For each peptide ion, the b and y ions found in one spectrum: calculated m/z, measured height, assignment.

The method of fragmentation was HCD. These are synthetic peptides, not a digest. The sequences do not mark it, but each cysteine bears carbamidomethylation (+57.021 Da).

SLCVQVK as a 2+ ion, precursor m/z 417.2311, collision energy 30
- 147.113 | 104 <y1>
- 201.123 | 223 <b2>
- 246.181 | 75 <y2>
- 317.173 | 100 <y5²⁺>
- 361.154 | 54 <b3>
- 373.715 | 67 <y6²⁺>
- 374.240 | 97 <y3>
- 473.308 | 213 <y4>
- 633.339 | 1000 <y5>
- 746.423 | 26 <y6>

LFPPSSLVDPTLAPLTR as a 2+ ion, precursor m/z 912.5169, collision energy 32
- 175.119 | 14 <y1>
- 261.160 | 23 <b2>
- 276.167 | 4 <y2>
- 358.213 | 2 <b3>
- 434.766 | 4 <y8²⁺>
- 455.265 | 2 <b4>
- 486.303 | 35 <y4>
- 492.280 | 1 <y9²⁺>
- 557.341 | 22 <y5>
- 629.329 | 4 <b6>
- 670.425 | 6 <y6>
- 733.914 | 43 <y14²⁺>
- 742.413 | 4 <b7>
- 771.472 | 7 <y7>
- 782.441 | 1000 <y15²⁺>
- 841.482 | 3 <b8>
- 855.975 | 3 <y16²⁺>
- 868.525 | 372 <y8>
- 983.552 | 99 <y9>
- 1082.620 | 61 <y10>
- 1195.704 | 18 <y11>
- 1282.737 | 21 <y12>
- 1369.769 | 30 <y13>
- 1466.821 | 71 <y14>
- 1563.874 | 21 <y15>

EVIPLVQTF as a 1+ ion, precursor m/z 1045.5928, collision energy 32
- 166.086 | 372 <y1>
- 229.118 | 749 <b2>
- 267.134 | 192 <y2>
- 342.202 | 282 <b3>
- 395.193 | 370 <y3>
- 439.255 | 810 <b4>
- 494.261 | 104 <y4>
- 552.339 | 219 <b5>
- 607.345 | 28 <y5>
- 651.408 | 89 <b6>
- 704.398 | 1000 <y6>
- 779.466 | 43 <b7>
- 817.482 | 105 <y7>

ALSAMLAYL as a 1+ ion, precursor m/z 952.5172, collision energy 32
- 185.128 | 357 <b2>
- 272.160 | 358 <b3>
- 295.165 | 285 <y2>
- 343.198 | 579 <b4>
- 366.202 | 41 <y3>
- 474.238 | 1000 <b5>
- 587.322 | 249 <b6>
- 658.359 | 124 <b7>

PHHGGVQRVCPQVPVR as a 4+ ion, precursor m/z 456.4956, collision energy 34
- 175.119 | 430 <y1>
- 186.124 | 152 <y3²⁺>
- 235.119 | 344 <b2>
- 243.614 | 102 <b5²⁺>
- 274.187 | 77 <y2>
- 293.148 | 41 <b6²⁺>
- 357.178 | 26 <b7²⁺>
- 371.240 | 1000 <y3>
- 372.178 | 69 <b3>
- 376.854 | 201 <b10³⁺>
- 435.228 | 55 <b8²⁺>
- 470.309 | 168 <y4>
- 484.762 | 60 <b9²⁺>
- 530.288 | 81 <y14³⁺>
- 550.288 | 27 <b15³⁺>
- 564.778 | 356 <b10²⁺>
- 585.289 | 128 <b6>
- 613.304 | 95 <b11²⁺>
- 619.843 | 46 <y10²⁺>
- 677.333 | 140 <b12²⁺>
- 726.399 | 57 <y13²⁺>
- 954.519 | 41 <y8>

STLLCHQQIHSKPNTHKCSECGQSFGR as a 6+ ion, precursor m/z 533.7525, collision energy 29
- 175.119 | 52 <y1>
- 189.087 | 245 <b2>
- 190.108 | 40 <y3²⁺>
- 232.140 | 294 <y2>
- 233.624 | 74 <y4²⁺>
- 297.653 | 12 <y5²⁺>
- 302.171 | 36 <b3>
- 379.209 | 404 <y3>
- 406.179 | 12 <y7²⁺>
- 415.255 | 12 <b4>
- 466.241 | 1000 <y4>
- 575.286 | 22 <b5>
- 594.299 | 93 <y5>
- 651.321 | 97 <y6>
- 653.322 | 36 <b11²⁺>
- 753.369 | 19 <b19³⁺>
- 796.383 | 28 <b20³⁺>
- 811.352 | 34 <y7>

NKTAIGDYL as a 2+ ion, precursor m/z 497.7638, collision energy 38
- 132.102 | 1000 <y1>
- 243.145 | 649 <b2>
- 295.165 | 520 <y2>
- 344.193 | 301 <b3>
- 415.230 | 433 <b4>
- 528.314 | 246 <b5>
- 585.336 | 82 <b6>
- 700.362 | 414 <b7>

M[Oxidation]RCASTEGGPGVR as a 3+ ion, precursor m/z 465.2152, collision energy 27
- 175.119 | 75 <y1>
- 214.634 | 257 <y4²⁺>
- 232.591 | 50 <b3²⁺>
- 243.145 | 87 <y5²⁺>
- 268.109 | 68 <b4²⁺>
- 271.656 | 31 <y6²⁺>
- 274.187 | 17 <y2>
- 304.144 | 16 <b2>
- 311.625 | 76 <b5²⁺>
- 331.209 | 85 <y3>
- 336.177 | 15 <y7²⁺>
- 362.149 | 18 <b6²⁺>
- 386.701 | 33 <y8²⁺>
- 426.671 | 22 <b7²⁺>
- 428.262 | 290 <y4>
- 430.217 | 11 <y9²⁺>
- 455.181 | 9 <b8²⁺>
- 464.174 | 84 <b3>
- 485.283 | 195 <y5>
- 535.212 | 306 <b4>
- 542.305 | 1000 <y6>
- 622.244 | 215 <b5>
- 623.802 | 14 <y12²⁺>
- 671.347 | 303 <y7>
- 723.291 | 179 <b6>
- 772.395 | 139 <y8>
- 852.334 | 59 <b7>
- 859.427 | 20 <y9>
- 909.355 | 26 <b8>
- 966.377 | 27 <b9>

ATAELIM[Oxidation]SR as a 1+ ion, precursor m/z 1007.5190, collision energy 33
- 175.119 | 559 <y1>
- 262.151 | 437 <y2>
- 373.172 | 679 <b4>
- 486.256 | 1000 <b5>
- 599.340 | 416 <b6>
- 635.354 | 390 <y5>

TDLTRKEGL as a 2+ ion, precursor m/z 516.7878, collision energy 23
- 132.102 | 18 <y1>
- 189.123 | 37 <y2>
- 217.082 | 168 <b2>
- 318.166 | 35 <y3>
- 330.166 | 48 <b3>
- 352.208 | 27 <y6²⁺>
- 408.751 | 1000 <y7²⁺>
- 422.730 | 342 <b7²⁺>
- 446.261 | 49 <y4>
- 451.241 | 142 <b8²⁺>
- 466.264 | 107 <y8²⁺>
- 587.315 | 40 <b5>
- 602.362 | 52 <y5>
- 703.410 | 136 <y6>
- 715.410 | 100 <b6>
- 816.494 | 146 <y7>
- 844.452 | 33 <b7>

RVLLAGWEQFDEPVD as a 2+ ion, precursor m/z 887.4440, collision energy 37
- 134.045 | 22 <y1>
- 233.113 | 240 <y2>
- 256.177 | 53 <b2>
- 330.166 | 815 <y3>
- 369.261 | 104 <b3>
- 398.745 | 35 <b7²⁺>
- 482.345 | 172 <b4>
- 527.296 | 20 <b9²⁺>
- 553.382 | 239 <b5>
- 610.404 | 231 <b6>
- 796.483 | 268 <b7>
- 925.525 | 395 <b8>
- 1053.584 | 281 <b9>
- 1200.652 | 87 <b10>
- 1315.679 | 1000 <b11>
- 1444.722 | 277 <b12>